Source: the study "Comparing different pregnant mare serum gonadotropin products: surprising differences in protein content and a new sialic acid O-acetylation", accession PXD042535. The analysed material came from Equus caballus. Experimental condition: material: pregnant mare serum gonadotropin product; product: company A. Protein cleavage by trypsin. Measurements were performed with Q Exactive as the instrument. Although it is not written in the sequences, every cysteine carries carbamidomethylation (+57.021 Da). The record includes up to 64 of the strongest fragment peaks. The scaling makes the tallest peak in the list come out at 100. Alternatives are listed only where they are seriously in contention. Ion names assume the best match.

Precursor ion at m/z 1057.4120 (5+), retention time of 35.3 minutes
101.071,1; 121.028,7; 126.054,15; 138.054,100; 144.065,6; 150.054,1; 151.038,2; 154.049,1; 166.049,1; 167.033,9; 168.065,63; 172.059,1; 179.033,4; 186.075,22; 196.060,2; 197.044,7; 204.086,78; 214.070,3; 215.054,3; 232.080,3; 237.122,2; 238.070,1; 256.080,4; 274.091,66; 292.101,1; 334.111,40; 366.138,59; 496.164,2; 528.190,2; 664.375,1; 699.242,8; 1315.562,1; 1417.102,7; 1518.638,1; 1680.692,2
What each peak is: none
Putative IDs: none found
Neutral mass: 5282.024 Da